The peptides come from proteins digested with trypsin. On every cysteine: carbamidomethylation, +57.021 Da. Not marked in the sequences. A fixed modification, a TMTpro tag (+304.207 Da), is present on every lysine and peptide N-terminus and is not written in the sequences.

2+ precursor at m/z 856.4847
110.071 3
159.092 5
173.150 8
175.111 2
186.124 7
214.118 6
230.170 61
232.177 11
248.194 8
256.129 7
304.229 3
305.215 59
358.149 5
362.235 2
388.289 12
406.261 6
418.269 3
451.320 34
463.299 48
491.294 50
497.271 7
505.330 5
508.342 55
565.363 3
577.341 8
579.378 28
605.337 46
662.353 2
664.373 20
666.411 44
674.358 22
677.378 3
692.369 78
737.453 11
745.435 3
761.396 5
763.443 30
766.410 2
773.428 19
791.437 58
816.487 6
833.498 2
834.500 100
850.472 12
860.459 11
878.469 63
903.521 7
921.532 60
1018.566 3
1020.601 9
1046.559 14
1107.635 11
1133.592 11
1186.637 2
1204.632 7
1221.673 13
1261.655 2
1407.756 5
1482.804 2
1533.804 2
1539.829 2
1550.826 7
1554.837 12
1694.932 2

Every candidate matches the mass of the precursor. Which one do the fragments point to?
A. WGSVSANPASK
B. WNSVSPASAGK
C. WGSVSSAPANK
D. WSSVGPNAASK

Best fit: B

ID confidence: 0.99
Assigned peaks:
159.092 → imm. W
256.129 → internal-SPA
305.215 → cleaved tag
451.320 → y1
463.299 → a1
491.294 → b1
508.342 → y2
577.341 → a2
579.378 → y3
605.337 → b2
664.373 → a3
666.411 → y4
674.358 → b3-H2O
692.369 → b3
737.453 → y5
763.443 → a4
773.428 → b4-H2O
791.437 → b4
816.487 → y6-H2O
834.500 → y6
850.472 → a5
860.459 → b5-H2O
878.469 → b5
903.521 → y7-H2O
921.532 → y7
1018.566 → a7
1020.601 → y8
1046.559 → b7
1107.635 → y9
1133.592 → b8
1204.632 → b9
1221.673 → y10
1261.655 → b10